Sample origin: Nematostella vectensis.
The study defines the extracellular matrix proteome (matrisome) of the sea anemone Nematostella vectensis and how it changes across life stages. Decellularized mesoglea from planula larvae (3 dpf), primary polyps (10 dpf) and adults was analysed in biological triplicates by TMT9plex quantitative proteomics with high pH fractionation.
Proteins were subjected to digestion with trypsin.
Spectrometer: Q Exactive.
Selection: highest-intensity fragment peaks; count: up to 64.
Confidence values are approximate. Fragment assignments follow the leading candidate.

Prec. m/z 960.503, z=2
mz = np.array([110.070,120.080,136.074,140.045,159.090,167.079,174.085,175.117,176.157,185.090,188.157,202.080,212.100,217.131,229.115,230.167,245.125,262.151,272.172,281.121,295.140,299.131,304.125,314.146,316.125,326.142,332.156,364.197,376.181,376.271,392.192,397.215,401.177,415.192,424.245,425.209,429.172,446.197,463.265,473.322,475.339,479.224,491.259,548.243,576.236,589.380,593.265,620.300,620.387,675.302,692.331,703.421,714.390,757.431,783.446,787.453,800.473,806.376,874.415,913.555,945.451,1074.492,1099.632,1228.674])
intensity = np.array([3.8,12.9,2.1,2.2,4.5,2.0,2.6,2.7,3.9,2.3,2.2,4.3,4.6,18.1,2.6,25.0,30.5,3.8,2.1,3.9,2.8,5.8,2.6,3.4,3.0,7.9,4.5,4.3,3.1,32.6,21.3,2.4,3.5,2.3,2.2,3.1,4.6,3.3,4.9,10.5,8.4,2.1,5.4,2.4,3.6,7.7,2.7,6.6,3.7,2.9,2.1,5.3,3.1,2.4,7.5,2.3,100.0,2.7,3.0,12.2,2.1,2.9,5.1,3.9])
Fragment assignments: 376.271: y1+; 475.339: y2+; 589.380: y3+; 703.421: y4+; 800.473: y5+; 913.555: y6+; 1099.632: y7+; 1228.674: y8+; 202.080: b2+; 299.131: b3+; 446.197: b4+; 593.265: b5+; 692.331: b6+; 783.446: y5-NH3+; 281.121: b3-H2O+; 429.172: b4-NH3+; 576.236: b5-NH3+; 675.302: b6-NH3+; 174.085: a2+; 167.079: internal SP-H2O; 185.090: internal SP; 212.100: internal PN; 217.131: internal PF-CO; 229.115: internal VE; 245.125: internal PF; 295.140: internal FF; 314.146: internal SPF-H2O; 316.125: internal EW; 326.142: internal PNN; 332.156: internal SPF; 376.181: internal FVE; 392.192: internal PFF; 415.192: internal VEW; 425.209: internal PNNV; 479.224: internal SPFF; 491.259: internal PFFV; 620.300: internal PFFVE; 806.376: internal PFFVEW; 120.080: Imm-F; 159.090: Imm-W; 230.167: tag ion
Likeliest peptide: NSPFFVEWIPNNVK(tmt), secure
Formula: C89[13C]4H135N20[15N]O23; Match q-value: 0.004; Source protein: Tubulin beta chain (NEMVEDRAFT_v1g196813, A7RGG3); Precursor neutral mass: 1918.991 Da; Order taken from the database: N1-S2